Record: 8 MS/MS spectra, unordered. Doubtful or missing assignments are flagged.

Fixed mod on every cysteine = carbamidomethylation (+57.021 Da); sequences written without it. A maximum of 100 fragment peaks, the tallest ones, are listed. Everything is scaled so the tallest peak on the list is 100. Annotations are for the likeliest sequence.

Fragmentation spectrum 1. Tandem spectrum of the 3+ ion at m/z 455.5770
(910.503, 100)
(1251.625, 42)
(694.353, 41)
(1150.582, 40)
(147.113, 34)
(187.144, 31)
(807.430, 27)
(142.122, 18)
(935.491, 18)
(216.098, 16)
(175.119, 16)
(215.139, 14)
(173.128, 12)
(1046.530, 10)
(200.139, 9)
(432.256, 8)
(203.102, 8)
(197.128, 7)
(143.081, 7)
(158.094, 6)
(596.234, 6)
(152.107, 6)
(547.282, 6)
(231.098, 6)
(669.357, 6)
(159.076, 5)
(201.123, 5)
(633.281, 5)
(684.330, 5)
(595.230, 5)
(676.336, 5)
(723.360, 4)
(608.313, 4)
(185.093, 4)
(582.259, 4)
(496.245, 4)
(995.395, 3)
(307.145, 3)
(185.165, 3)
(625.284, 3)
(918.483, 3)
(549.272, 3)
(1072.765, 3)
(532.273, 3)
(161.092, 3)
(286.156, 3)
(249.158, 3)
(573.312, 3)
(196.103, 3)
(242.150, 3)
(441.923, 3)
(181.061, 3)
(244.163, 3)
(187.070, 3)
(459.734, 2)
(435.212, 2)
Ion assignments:
mz,ion
147.113,y1 +K
432.256,y3 +RE
547.282,y4 +D
694.353,y5 +F
807.430,y6 +I
935.491,y7 +Q
532.273,y8(2+) +Q
1150.582,y9 +S
1251.625,y10 +T
215.139,b2 +LT
676.336,y5-18
459.734,y7-17(2+)
1046.530,y8-17
197.128,b2-18
187.144,a2
216.098,int SQ
242.150,int QI
Candidate: LTSQQIFDREK
Assignment confidence: 99%
Modifications: none
Source protein: Probable ornithine aminotransferase, mitochondrial (oatr-1, Q18040)
Taxon: Caenorhabditis elegans

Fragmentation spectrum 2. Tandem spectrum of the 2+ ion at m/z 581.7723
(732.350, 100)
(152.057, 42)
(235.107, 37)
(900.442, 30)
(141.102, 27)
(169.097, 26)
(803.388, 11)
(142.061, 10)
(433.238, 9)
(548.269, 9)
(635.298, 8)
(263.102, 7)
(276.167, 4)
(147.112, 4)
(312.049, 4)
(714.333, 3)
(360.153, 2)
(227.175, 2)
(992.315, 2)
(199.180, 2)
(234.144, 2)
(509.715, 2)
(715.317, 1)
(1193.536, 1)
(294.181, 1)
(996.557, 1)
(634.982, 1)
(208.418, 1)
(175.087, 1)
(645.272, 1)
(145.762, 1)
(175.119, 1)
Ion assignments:
mz,ion
147.112,y1 +K
234.144,y2 +S
433.238,y4 +AQ
548.269,y5 +N[Deamidated]
635.298,y6 +S
732.350,y7 +P
803.388,y8 +A
900.442,y9 +P
263.102,b2 +DF
360.153,b3 +P
714.333,y7-18
235.107,a2
141.102,int PA-28
169.097,int PA
Candidate: DFPAPSN[Deamidated]AQSK
Assignment confidence: 98%
Modifications: deamidation on N7
Source protein: glutamate--tRNA ligase (ears-1, Q23315)
Taxon: Caenorhabditis elegans

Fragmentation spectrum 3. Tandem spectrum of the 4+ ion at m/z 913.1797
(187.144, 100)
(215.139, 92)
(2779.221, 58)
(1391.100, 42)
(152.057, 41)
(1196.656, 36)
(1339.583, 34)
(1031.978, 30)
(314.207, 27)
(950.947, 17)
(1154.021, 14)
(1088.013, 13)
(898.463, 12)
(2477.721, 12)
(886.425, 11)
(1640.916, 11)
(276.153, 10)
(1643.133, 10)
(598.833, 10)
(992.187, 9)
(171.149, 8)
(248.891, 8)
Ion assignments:
mz,ion
276.153,y2 +EK
898.463,y8
886.425,y15(2+)
950.947,y16(2+) +E
1154.021,y19(2+) +DQY
1339.583,y23(2+)
2779.221,y24 +T
215.139,b2 +TI
314.207,b3 +V
187.144,a2
Candidate: TIVVSGNSLTNDAADQYESMEQ[Deamidated]FIHSHVADIEK
Assignment confidence: 50%
Other possibilities: TIVVSGNSLTNDAADQ[Deamidated]YESMEQFIHSHVADIEK, 25%; TIVVSGNSLTN[Deamidated]DAADQYESMEQFIHSHVADIEK, 5%

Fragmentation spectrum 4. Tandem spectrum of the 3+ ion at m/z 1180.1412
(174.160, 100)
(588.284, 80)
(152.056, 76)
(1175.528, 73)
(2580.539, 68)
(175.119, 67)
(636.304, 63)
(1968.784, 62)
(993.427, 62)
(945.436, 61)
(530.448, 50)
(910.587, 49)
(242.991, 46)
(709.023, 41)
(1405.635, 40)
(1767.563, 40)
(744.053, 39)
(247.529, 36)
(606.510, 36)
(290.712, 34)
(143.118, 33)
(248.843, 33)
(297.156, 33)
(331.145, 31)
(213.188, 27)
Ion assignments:
mz,ion
175.119,y1 +R
588.284,y4 +EFH
945.436,y7 +DIE
1175.528,y9 +TE
1405.635,y11 +TE
993.427,y16(2+)
331.145,b3 +GLC
1968.784,y16-17
143.118,a2
Candidate: GLCGNNDDESTNEFYTSDNTETEDIEEFHR
Assignment confidence: 60%

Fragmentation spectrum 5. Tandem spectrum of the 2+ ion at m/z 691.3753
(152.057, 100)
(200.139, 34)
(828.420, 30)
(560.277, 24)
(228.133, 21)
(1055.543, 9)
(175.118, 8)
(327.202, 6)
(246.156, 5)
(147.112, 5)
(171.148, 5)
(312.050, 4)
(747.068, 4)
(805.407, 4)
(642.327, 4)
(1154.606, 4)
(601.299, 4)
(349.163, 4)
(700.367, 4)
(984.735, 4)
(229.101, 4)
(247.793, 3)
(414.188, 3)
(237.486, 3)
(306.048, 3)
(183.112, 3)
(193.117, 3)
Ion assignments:
mz,ion
147.112,y1 +K
601.299,y7
700.367,y8 +V
828.420,y10 +GA
1055.543,y12 +NL
1154.606,y13 +V
228.133,b2 +NI
327.202,b3 +V
200.139,a2
Candidate: NIVNLGAVGN[Ammonia-loss]GTAAK
Assignment confidence: 35%

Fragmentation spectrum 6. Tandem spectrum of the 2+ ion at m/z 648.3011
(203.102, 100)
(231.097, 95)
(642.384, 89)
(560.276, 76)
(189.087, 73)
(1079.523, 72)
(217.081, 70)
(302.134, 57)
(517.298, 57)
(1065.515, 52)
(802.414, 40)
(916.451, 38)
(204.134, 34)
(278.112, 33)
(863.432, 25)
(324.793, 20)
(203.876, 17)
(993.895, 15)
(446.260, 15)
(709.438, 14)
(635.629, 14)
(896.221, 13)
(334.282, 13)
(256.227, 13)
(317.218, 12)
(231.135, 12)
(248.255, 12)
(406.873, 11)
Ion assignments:
mz,ion
204.134,y2 +GK
317.218,y3 +L
446.260,y4 +E
642.384,y6 +PV
802.414,y7 +C
916.451,y8 +N
1079.523,y9 +Y
217.081,b2 +SE
189.087,a2
278.112,int YN
Candidate: SEYNCPVELGK
Assignment confidence: 99%
Modifications: only the fixed ones
Source protein: Elongation factor G, mitochondrial (gfm-1, Q9XV52)
Taxon: Caenorhabditis elegans

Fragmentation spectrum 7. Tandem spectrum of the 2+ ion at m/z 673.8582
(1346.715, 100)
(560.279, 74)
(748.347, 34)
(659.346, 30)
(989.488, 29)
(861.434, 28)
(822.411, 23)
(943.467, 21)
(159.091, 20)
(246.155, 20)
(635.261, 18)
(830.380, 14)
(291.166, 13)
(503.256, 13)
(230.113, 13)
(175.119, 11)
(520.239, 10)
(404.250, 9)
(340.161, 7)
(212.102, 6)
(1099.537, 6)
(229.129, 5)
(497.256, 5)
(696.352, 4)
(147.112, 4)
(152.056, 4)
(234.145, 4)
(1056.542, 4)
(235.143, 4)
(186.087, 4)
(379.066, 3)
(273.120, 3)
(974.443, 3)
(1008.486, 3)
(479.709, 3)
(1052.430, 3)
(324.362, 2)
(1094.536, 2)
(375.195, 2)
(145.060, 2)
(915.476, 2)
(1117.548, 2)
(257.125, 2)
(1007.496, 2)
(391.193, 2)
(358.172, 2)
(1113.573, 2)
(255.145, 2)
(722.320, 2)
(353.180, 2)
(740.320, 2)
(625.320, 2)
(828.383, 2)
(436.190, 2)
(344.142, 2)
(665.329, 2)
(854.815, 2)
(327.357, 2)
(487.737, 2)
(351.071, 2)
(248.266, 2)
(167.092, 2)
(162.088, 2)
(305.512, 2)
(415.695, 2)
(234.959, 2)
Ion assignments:
mz,ion
147.112,y1 +K
234.145,y2 +S
291.166,y3 +G
404.250,y4 +I
830.380,b7
415.695,b7(2+)
943.467,b8 +I
1056.542,b9 +I
1113.573,b10 +G
915.476,a8
1346.715,prec
Candidate: RVCDEVAIIGSK
Assignment confidence: 70%

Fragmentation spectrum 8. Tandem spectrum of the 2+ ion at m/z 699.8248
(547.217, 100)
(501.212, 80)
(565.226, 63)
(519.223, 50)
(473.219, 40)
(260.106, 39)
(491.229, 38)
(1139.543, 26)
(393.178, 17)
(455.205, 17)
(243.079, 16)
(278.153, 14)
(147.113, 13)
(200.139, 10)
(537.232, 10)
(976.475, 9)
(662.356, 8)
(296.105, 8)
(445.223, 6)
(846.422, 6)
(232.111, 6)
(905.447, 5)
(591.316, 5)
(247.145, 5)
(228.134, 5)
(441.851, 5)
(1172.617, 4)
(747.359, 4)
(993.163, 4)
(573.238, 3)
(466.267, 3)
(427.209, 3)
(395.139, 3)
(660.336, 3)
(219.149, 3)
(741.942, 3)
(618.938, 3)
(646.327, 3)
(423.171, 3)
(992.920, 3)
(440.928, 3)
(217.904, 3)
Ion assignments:
mz,ion
147.113,y1 +K
278.153,y2 +M
393.178,y3 +D
591.316,y5 +VV
662.356,y6 +A
905.447,y8 +QN[Deamidated]
976.475,y9 +A
1139.543,y10 +Y
260.106,b2 +VC
423.171,b3 +Y
232.111,a2
395.139,int CYA
Candidate: VCYAQN[Deamidated]AVVDMK
Assignment confidence: 60%
Other possibilities: VCYAQ[Deamidated]NAVVDMK, 35%
Source protein: Acetyl-CoA carboxylase (pod-2, H2L0M0)
Taxon: Caenorhabditis elegans

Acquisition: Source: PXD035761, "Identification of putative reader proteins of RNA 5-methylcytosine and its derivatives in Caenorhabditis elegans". Origin (species): Caenorhabditis elegans. Digestion was done with trypsin. The instrument used was Q Exactive. Fragment m/z values are singly charged equivalents where a charge could be assigned, and as recorded otherwise.